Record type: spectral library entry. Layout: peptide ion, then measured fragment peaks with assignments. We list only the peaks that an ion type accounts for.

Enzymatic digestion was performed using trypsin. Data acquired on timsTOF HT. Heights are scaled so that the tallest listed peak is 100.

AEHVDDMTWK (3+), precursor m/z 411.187
276.624/11 "b5 2+"
316.164/11 "y2-NH3"
333.192/15 "y2"
338.147/30 "b3"
352.162/10 "internal HVD"
366.176/9 "internal EHV"
409.220/7 "a4"
434.240/70 "y3"
437.218/11 "b4"
467.191/27 "internal HVDD"
516.236/14 "y8 2+"
552.243/8 "b5"
565.279/21 "y4"
580.752/10 "y9 2+"
667.269/100 "b6"
680.304/21 "y5"
795.336/18 "y6"
798.308/10 "b7"
894.401/7 "y7"
1142.493/42 "y9-H2O"
Probability correct: 0.99

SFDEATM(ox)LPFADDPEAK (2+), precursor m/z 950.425
444.250/9 "y4"
479.178/6 "b4"
550.222/3 "b5"
559.273/5 "y5"
633.248/3 "b6-H2O"
651.263/6 "b6"
674.299/5 "y6"
745.343/3 "y7"
780.287/2 "b7-H2O"
798.299/5 "b7"
847.381/3 "b8-CH4SO"
893.373/9 "b8-H2O"
911.378/26 "b8"
989.460/23 "y9"
1102.538/9 "y10"
1249.567/5 "y11"
1350.621/3 "y12"
1351.623/3 "y12 isotope"
1665.720/7 "y15"
1899.838/100 "p"
Probability correct: 0.99